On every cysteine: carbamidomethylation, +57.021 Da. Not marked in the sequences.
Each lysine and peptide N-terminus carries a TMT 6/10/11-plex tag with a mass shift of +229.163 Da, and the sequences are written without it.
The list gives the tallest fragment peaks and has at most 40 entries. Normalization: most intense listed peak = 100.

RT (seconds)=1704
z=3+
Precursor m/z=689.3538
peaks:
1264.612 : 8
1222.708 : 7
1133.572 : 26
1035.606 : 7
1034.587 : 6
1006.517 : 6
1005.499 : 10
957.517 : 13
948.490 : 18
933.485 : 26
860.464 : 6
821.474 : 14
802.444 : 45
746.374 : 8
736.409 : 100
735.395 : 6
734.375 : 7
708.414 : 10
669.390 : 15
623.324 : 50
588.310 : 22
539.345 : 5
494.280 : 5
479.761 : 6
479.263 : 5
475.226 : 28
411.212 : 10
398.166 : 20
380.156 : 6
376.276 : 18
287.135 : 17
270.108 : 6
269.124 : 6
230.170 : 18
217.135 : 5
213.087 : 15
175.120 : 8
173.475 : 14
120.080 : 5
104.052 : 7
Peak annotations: Imm-M 104.052 | y1 175.120 | internal-PD 213.087 | tag ion 230.170 | internal-PDG 270.108 | y2-NH3 287.135 | internal-PDGQ 398.166 | y4 475.226 | b2 494.280 | y5 588.310 | b3 623.324 | a4 708.414 | b4 736.409 | y7 802.444 | y8 933.485 | b6 948.490 | b8 1133.572 | b9 1264.612
Putative IDs:
1) TYELPDGQMITIGNER | high, 99%
Mods: only the fixed ones | Mass error: +2.1 ppm | Protein match: Actin (P53498) | Species: Chlamydomonas reinhardtii

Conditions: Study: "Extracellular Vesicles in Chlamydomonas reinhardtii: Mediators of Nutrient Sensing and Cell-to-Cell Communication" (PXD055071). The sample originates from Chlamydomonas reinhardtii. For digestion, trypsin was used. Mass spectrometer: Orbitrap Fusion. Fragmentation method: HCD.